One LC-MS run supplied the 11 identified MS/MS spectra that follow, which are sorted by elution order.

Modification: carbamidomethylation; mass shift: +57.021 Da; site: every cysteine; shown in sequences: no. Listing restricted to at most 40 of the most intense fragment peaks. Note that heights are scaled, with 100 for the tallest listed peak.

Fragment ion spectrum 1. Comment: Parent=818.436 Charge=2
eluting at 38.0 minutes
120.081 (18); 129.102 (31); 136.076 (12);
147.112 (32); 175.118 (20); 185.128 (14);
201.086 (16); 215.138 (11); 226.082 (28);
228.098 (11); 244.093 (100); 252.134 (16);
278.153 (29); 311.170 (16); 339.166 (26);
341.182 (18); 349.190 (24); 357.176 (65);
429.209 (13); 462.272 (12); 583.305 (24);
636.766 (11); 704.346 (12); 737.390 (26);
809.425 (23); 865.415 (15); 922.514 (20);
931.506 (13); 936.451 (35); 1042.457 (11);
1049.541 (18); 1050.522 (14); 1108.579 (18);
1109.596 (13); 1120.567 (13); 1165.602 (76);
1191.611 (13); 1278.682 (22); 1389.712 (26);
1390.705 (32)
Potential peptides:
#1 ENLLGGEGKGFAIAMK via the M+1 peak (0.99)
Matched peaks:
- 147.112: y1 +K
- 278.153: y2 +M
- 349.190: y3 +A
- 462.272: y4 +I
- 922.514: y9
- 1108.579: y11 +GE
- 1165.602: y12 +G
- 583.305: y12²⁺
- 1278.682: y13 +L
- 244.093: b2 +EN
- 357.176: b3 +L
- 129.102: y1-H2O
- 226.082: b2-H2O
- 339.166: b3-H2O
- 809.425: precursor-NH3²⁺
- 185.128: internal-AI
- 120.081: imm(F)

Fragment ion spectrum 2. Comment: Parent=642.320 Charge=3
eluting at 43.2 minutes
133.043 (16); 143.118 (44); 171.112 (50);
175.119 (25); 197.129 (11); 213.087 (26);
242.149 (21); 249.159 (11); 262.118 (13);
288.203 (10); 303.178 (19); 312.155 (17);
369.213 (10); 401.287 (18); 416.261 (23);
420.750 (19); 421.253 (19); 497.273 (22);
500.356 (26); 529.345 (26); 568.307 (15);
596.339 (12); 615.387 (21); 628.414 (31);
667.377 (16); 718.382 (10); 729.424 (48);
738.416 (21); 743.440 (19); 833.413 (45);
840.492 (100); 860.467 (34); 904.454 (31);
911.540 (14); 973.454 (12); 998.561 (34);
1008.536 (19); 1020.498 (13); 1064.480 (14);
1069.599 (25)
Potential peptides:
#1 AFRETIDACMNDVLLR via the M+1 peak (0.99)
Matched peaks:
- 175.119: y1 +R
- 288.203: y2 +L
- 401.287: y3 +L
- 500.356: y4 +V
- 615.387: y5 +D
- 729.424: y6 +N
- 860.467: y7 +M
- 1020.498: y8 +C
- 718.382: b6
- 833.413: b7 +D
- 904.454: b8 +A
- 1064.480: b9 +C
- 133.043: imm(C(cam))

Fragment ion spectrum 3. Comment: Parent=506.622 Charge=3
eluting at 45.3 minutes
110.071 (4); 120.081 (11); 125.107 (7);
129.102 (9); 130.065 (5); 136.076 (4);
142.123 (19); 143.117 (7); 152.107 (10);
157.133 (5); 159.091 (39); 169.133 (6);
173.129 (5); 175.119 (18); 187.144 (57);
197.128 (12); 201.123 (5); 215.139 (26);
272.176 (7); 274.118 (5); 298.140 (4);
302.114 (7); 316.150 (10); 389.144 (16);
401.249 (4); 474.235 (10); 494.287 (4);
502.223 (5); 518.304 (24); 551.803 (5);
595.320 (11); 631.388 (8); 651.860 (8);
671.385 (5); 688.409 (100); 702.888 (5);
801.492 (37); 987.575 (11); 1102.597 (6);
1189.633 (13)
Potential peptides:
#1 LTLSDWIGISQKR via the M+1 peak (0.99)
Matched peaks:
- 175.119: y1 +R
- 518.304: y4 +SQK
- 631.388: y5 +I
- 688.409: y6 +G
- 801.492: y7 +I
- 401.249: y7²⁺
- 987.575: y8 +W
- 494.287: y8²⁺
- 1102.597: y9 +D
- 551.803: y9²⁺
- 1189.633: y10 +S
- 595.320: y10²⁺
- 651.860: y11²⁺ +L
- 215.139: b2 +LT
- 671.385: y6-NH3
- 197.128: b2-H2O
- 187.144: a2
- 173.129: internal-LS-CO
- 201.123: internal-LS
- 274.118: internal-DW-CO
- 298.140: internal-LSD-H2O
- 302.114: internal-DW
- 316.150: internal-LSD
- 389.144: internal-SDW
- 159.091: imm(W)

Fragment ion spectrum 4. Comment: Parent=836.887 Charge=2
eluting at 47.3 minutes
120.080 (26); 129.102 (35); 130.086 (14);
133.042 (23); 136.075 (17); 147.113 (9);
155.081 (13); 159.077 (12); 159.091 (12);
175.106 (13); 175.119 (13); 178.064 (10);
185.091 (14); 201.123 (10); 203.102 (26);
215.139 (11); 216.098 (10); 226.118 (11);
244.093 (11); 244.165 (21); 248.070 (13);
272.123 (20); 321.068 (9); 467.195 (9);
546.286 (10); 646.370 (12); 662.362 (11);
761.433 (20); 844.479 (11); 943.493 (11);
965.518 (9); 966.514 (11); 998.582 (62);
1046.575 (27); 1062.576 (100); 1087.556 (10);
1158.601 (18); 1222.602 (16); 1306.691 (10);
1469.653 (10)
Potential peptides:
#1 TTSCCPGFVNM(+15.99)ILR via the M+1 peak (0.99)
Matched peaks:
- 175.119: y1 +R
- 662.362: y5
- 761.433: y6 +V
- 965.518: y8 +GF
- 1062.576: y9 +P
- 1222.602: y10 +C
- 1469.653: y12 +SC
- 203.102: b2 +TT
- 1158.601: y10-CH4SO
- 185.091: b2-H2O
- 272.123: b3-H2O
- 175.106: a2
- 120.080: imm(F)
- 133.042: imm(C(cam))
- 966.514: y8+i

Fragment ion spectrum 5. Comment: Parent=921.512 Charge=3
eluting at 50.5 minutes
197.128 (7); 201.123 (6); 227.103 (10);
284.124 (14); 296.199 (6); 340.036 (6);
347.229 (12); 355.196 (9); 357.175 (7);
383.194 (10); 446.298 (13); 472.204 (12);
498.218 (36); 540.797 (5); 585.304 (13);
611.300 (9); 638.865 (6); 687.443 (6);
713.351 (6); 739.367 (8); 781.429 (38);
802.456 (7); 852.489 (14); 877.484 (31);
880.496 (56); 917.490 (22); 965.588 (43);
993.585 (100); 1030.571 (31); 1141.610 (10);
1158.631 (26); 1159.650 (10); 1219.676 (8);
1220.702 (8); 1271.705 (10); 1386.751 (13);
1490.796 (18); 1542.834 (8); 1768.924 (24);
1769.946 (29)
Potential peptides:
#1 SRVGNAPVVIPEGVDIQIDDQIVTVK via the M+1 peak (0.99)
Matched peaks:
- 347.229: y3 +TVK
- 446.298: y4 +V
- 687.443: y6 +QI
- 802.456: y7 +D
- 917.490: y8 +D
- 1030.571: y9 +I
- 1158.631: y10 +Q
- 1271.705: y11 +I
- 1386.751: y12 +D
- 1542.834: y14 +GV
- 1768.924: y16 +PE
- 585.304: b6
- 781.429: b8 +PV
- 880.496: b9 +V
- 993.585: b10 +I
- 1219.676: b12 +PE
- 638.865: b13²⁺ +G
- 1490.796: b15 +VD
- 1141.610: y10-NH3
- 965.588: a10
- 197.128: internal-PV
- 201.123: internal-VT
- 227.103: internal-PE
- 284.124: internal-PEG
- 296.199: internal-PVV
- 357.175: internal-DIQ
- 383.194: internal-PEGV
- 472.204: internal-QIDD
- 498.218: internal-PEGVD
- 611.300: internal-PEGVDI

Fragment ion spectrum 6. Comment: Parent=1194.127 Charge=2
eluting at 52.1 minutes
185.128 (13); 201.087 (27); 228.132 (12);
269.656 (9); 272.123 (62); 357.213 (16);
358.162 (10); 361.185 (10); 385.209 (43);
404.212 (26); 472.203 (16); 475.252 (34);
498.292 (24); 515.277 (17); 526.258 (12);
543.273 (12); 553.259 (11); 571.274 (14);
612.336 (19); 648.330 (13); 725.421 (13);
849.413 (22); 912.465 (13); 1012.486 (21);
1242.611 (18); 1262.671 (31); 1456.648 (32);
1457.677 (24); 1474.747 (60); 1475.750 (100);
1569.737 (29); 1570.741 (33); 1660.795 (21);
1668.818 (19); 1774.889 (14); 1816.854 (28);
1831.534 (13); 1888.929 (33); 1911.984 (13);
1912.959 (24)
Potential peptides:
#1 AEALINIADPDFREELIAGAEK via the M+2 peak (0.85)
Matched peaks:
- 404.212: y4
- 475.252: y5 +A
- 1262.671: y11
- 1474.747: y13 +PD
- 1660.795: y15 +AD
- 201.087: b2 +AE
- 272.123: b3 +A
- 385.209: b4 +L
- 498.292: b5 +I
- 612.336: b6 +N
- 725.421: b7 +I
- 357.213: a4
- 1475.750: y13+i

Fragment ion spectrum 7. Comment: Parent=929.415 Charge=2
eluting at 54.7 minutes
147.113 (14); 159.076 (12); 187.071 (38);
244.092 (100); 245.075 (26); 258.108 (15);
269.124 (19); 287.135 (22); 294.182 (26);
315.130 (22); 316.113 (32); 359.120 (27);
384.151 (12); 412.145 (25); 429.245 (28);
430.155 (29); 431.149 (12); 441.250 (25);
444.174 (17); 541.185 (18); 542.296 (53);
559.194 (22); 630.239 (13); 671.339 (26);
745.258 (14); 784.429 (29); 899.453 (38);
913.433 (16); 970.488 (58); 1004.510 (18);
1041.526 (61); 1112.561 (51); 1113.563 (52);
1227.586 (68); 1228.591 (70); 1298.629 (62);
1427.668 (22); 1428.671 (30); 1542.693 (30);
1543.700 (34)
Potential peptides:
#1 ADGADEADAAADLETFFK via the M+1 peak (0.99)
Matched peaks:
- 147.113: y1 +K
- 294.182: y2 +F
- 441.250: y3 +F
- 542.296: y4 +T
- 671.339: y5 +E
- 784.429: y6 +L
- 899.453: y7 +D
- 970.488: y8 +A
- 1041.526: y9 +A
- 1112.561: y10 +A
- 1227.586: y11 +D
- 1298.629: y12 +A
- 1427.668: y13 +E
- 1542.693: y14 +D
- 187.071: b2 +AD
- 244.092: b3 +G
- 315.130: b4 +A
- 430.155: b5 +D
- 559.194: b6 +E
- 630.239: b7 +A
- 745.258: b8 +D
- 412.145: b5-H2O
- 541.185: b6-H2O
- 159.076: a2
- 287.135: a4
- 245.075: internal-DE
- 258.108: internal-ADA
- 316.113: internal-ADE
- 359.120: internal-DGAD
- 1113.563: y10+i
- 1228.591: y11+i
- 1428.671: y13+i
- 1543.700: y14+i

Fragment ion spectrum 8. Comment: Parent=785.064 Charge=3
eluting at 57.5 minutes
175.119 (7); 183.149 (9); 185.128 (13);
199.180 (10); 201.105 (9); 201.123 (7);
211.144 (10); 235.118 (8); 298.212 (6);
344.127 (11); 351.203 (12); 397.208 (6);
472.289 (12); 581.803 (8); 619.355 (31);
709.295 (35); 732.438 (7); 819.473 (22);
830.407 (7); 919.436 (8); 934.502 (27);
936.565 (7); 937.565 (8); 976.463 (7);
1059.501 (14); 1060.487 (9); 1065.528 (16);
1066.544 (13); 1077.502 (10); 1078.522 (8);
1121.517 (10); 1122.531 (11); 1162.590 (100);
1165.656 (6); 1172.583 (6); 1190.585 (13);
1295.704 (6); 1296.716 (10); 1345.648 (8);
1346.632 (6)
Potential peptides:
#1 NKYDGMPIGTLPMDSIFSPIR via the M+1 peak (0.99)
Matched peaks:
- 175.119: y1 +R
- 472.289: y4 +SPI
- 619.355: y5 +F
- 732.438: y6 +I
- 819.473: y7 +S
- 934.502: y8 +D
- 1065.528: y9 +M
- 1162.590: y10 +P
- 581.803: y10²⁺
- 709.295: b6
- 919.436: b8 +PI
- 976.463: b9 +G
- 1077.502: b10 +T
- 1190.585: b11 +L
- 1059.501: b10-H2O
- 1060.487: b10-NH3
- 1172.583: b11-H2O
- 183.149: internal-PI-CO
- 201.123: internal-SI
- 211.144: internal-PI
- 344.127: internal-PMD

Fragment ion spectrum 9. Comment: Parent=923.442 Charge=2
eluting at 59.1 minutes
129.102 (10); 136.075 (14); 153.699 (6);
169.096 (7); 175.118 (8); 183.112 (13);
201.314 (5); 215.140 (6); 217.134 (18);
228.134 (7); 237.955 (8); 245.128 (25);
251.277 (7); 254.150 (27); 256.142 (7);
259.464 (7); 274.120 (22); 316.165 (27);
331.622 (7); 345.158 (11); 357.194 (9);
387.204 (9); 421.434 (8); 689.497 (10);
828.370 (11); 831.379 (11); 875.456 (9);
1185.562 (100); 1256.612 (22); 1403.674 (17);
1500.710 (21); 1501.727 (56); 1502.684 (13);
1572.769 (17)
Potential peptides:
#1 LCAPFAPFITEEMYR via the M+1 peak (0.99)
Matched peaks:
- 175.118: y1 +R
- 828.370: y6
- 1185.562: y9 +PFI
- 1256.612: y10 +A
- 1403.674: y11 +F
- 1500.710: y12 +P
- 274.120: b2 +LC
- 345.158: b3 +A
- 169.096: internal-AP
- 215.140: internal-IT
- 217.134: internal-PF-CO
- 245.128: internal-PF
- 316.165: internal-APF
- 387.204: internal-APFA
- 136.075: imm(Y)
- 1501.727: y12+i

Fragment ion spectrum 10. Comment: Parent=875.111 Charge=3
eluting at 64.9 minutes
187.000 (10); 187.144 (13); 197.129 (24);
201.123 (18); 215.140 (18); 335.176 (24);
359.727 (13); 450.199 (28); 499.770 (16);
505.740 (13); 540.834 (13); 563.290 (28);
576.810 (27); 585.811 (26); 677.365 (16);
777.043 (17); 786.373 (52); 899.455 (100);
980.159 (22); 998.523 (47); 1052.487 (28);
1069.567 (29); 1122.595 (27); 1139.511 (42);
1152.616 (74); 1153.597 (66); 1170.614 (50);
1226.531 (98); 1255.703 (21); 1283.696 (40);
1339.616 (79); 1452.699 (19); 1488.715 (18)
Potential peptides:
#1 GRVNETELVATIISSCDTLIDGMK via the M+1 peak (0.99)
Matched peaks:
- 335.176: y3 +GMK
- 450.199: y4 +D
- 563.290: y5 +I
- 1052.487: y9
- 1139.511: y10 +S
- 1226.531: y11 +S
- 1339.616: y12 +I
- 1452.699: y13 +I
- 786.373: b7
- 899.455: b8 +L
- 998.523: b9 +V
- 499.770: b9²⁺
- 1069.567: b10 +A
- 1170.614: b11 +T
- 585.811: b11²⁺
- 1283.696: b12 +I
- 1152.616: b11-H2O
- 1153.597: b11-NH3
- 576.810: b11-H2O²⁺
- 1255.703: a12
- 187.144: internal-TI-CO
- 197.129: internal-TI-H2O
- 201.123: internal-IS
- 215.140: internal-TI

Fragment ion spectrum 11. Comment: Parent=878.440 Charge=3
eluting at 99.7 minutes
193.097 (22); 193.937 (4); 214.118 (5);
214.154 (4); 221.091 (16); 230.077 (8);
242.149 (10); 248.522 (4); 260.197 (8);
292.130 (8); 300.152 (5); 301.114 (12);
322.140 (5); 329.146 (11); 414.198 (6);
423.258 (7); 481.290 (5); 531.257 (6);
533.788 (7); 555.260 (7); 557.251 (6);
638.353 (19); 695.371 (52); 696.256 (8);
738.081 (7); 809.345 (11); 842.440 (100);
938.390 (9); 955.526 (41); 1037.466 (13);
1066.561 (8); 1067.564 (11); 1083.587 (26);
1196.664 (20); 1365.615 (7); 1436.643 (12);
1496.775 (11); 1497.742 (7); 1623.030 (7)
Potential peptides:
#1 GYASDMALEVVNDALQIFGGTGYLK via the M+1 peak (0.99)
Matched peaks:
- 260.197: y2 +LK
- 423.258: y3 +Y
- 638.353: y6 +GTG
- 695.371: y7 +G
- 842.440: y8 +F
- 955.526: y9 +I
- 1083.587: y10 +Q
- 1196.664: y11 +L
- 1496.775: y14 +NDA
- 221.091: b2 +GY
- 292.130: b3 +A
- 696.256: b7
- 809.345: b8 +L
- 938.390: b9 +E
- 1037.466: b10 +V
- 1365.615: b13 +VND
- 1436.643: b14 +A
- 1066.561: y10-NH3
- 533.788: y10-NH3²⁺
- 193.097: a2
- 214.118: internal-VN
- 214.154: internal-LQ-CO
- 230.077: internal-ND
- 242.149: internal-LQ
- 300.152: internal-DAL
- 301.114: internal-NDA
- 322.140: internal-YAS
- 329.146: internal-VND
- 414.198: internal-NDAL
- 1067.564: y10-NH3+i

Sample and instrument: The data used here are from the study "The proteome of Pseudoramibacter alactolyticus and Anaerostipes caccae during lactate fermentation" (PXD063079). Species listed for the study: Anaerostipes caccae and Pseudoramibacter alactolyticus. Proteomics of the chain-elongating bacteria Pseudoramibacter alactolyticus and Anaerostipes caccae grown on lactate with added acetate. For P. alactolyticus, the effect of leaving out acetate on the soluble proteome was also tested by comparing cultures grown on lactate with and without acetate. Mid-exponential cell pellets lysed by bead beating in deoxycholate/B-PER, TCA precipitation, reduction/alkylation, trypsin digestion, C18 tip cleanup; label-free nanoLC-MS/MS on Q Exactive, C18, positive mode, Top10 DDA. Proteins were digested with trypsin. Fragment spectra were generated by HCD and measured on Q Exactive.